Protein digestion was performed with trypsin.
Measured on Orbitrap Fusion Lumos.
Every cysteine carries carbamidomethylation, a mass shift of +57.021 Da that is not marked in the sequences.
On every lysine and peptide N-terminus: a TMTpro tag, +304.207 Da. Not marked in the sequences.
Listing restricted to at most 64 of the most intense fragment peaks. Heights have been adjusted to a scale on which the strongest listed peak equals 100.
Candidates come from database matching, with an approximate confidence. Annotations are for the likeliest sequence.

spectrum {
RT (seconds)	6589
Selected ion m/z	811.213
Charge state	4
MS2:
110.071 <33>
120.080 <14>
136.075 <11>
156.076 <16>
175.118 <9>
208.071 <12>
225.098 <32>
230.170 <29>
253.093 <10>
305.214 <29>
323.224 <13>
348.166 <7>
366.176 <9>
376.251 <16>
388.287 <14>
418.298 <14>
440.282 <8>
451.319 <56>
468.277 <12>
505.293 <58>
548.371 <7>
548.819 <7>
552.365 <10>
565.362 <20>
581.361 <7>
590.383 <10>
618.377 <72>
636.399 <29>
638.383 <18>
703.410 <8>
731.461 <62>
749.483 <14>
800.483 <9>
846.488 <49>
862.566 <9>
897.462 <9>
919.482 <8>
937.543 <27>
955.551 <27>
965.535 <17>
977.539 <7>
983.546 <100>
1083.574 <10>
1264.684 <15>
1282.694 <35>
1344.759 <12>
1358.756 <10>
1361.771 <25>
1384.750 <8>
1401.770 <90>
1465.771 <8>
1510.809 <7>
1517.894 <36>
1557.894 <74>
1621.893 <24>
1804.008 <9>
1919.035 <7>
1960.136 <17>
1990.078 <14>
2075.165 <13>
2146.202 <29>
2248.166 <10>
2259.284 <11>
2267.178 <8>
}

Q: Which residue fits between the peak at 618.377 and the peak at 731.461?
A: Gap: 113.084 | Match: leucine or isoleucine (L/I) | Residue mass: 113.084

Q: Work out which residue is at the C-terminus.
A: K, that is, lysine.

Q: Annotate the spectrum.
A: 110.071 is immonium H | 225.098 is internal-N[Deamidated]H-CO | 253.093 is internal-N[Deamidated]H | 305.214 is tag ion | 366.176 is internal-IN[Deamidated]H | 376.251 is b(1) | 451.319 is y(1) | 505.293 is b(2) | 548.819 is b(7)²⁺ | 565.362 is y(2) | 590.383 is a(3) | 618.377 is b(3) | 636.399 is y(3) | 731.461 is b(4) | 749.483 is y(4) | 846.488 is b(5) | 862.566 is y(5) | 955.551 is a(6) | 965.535 is b(6)-H2O | 983.546 is b(6) | 1264.684 is b(9)-H2O | 1282.694 is b(9) | 1517.894 is y(10) | 1960.136 is y(14) | 2075.165 is y(15) | 2146.202 is y(16) | 2259.284 is y(17) | 2267.178 is b(17)

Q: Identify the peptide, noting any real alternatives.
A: AEIIN[Deamidated]HLADLLTDQREEILLANK, confident

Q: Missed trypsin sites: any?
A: 1 missed, following R15.

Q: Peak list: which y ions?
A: y1, y2, y3, y4, y5, y10, y14, y15, y16 and y17.

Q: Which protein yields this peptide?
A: Delta-1-pyrroline-5-carboxylate synthase (Aldh18a1, Q9Z110), residues 386 to 408.